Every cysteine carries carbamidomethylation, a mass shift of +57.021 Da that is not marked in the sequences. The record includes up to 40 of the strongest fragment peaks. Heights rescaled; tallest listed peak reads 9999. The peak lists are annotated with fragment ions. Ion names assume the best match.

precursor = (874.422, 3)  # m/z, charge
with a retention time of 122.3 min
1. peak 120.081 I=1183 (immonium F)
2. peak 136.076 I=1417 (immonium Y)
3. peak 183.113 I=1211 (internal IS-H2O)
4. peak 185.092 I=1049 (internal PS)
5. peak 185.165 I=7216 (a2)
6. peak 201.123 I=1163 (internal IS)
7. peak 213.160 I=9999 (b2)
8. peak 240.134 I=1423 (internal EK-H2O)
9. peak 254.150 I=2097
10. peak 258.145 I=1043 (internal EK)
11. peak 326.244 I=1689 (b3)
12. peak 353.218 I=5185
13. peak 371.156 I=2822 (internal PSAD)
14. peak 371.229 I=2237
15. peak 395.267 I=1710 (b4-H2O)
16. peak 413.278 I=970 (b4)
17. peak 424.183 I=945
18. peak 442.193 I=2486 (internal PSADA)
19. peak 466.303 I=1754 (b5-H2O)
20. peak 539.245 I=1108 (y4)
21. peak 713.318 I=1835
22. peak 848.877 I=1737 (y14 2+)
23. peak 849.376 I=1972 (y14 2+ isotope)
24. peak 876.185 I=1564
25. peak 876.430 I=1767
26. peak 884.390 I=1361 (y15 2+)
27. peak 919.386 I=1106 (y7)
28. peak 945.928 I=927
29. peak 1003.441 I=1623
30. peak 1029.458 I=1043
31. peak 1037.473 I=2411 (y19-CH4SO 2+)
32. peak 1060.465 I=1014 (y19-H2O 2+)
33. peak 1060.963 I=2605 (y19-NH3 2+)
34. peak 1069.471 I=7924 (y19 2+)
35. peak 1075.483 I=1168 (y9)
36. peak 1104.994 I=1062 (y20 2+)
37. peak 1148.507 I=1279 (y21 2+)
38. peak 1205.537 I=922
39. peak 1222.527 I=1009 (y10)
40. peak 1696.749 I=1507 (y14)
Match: VIISAPSADAPMFVM(+15.99)GVNHEKYDN
Confidence: 0.85
Next best: other - 0.15
PTMs: oxidation on M15; Elemental formula: C115H177N29O37S2; Calculated mass: 2620.2302 Da; Explained intensity: 76%; Source protein: Glyceraldehyde-3-phosphate dehydrogenase (GAPDH, P04406); Observed mass: 2620.244 Da

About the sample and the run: The sample is from Homo sapiens. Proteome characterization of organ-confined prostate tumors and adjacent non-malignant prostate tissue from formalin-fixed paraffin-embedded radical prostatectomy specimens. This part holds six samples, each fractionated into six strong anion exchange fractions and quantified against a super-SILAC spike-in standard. Experimental condition: material: prostate tissue, FFPE radical prostatectomy; extract: whole cell protein extract, FASP digest; method: super-SILAC spike-in, SAX fractionation, Q Exactive. The data were collected using HCD fragmentation.